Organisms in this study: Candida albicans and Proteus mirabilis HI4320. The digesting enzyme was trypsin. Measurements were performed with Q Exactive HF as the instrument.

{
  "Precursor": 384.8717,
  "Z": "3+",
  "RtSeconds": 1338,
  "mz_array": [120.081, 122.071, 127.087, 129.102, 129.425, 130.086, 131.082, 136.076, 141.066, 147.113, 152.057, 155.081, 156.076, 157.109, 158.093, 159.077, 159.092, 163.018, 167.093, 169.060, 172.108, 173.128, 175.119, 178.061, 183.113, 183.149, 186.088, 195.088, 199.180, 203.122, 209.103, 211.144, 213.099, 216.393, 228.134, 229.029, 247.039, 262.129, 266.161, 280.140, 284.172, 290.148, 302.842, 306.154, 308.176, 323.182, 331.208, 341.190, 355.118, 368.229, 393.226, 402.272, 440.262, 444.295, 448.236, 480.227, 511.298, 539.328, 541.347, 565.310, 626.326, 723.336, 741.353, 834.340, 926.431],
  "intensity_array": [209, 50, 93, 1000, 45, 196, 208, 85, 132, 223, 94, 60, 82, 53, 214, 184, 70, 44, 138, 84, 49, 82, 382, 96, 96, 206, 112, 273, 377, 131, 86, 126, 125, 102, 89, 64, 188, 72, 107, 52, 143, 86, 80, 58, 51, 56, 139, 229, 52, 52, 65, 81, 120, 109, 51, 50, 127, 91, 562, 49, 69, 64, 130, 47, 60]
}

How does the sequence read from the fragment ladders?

With a charge of 3+, the precursor at m/z 384.8717 amounts to 1151.593 Da as a neutral molecule.

y series from the C-terminal end, starting value H2O + H+ (19.018):
y1 147.113: +128.095 = K
y2 284.172: +137.059 = H
y3 341.190: +57.018 = G
y4 440.262: +99.072 = V
y5 511.298: +71.036 = A
y6 626.326: +115.028 = D
y7 741.353: +115.027 = D
y9 926.431: +185.078 = a mass that would fit A + N, or G + Q
From: last y ion; to: whole peptide (MH+); difference: 226.17 = tentatively L/I + L/I

Together the steps give <226.17><185.078>DDAVGHK, with each open stretch written as its mass.

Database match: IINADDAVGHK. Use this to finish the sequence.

II accounts for the 226.17 gap (calc. 226.168).
NA accounts for the 185.078 gap (calc. 185.080).
Its calculated mass is 1151.593 Da, and the precursor gives 1151.593.

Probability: 0.99
Annotation: 129.102 y1-H2O, 199.180 a2, 341.190 y3, 147.113 y1, 130.086 y1-NH3, 284.172 y2, 741.353 y7, 511.298 y5, 440.262 y4, 266.161 y2-H2O, 626.326 y6, 723.336 y7-H2O, 926.431 y9, 323.182 y3-H2O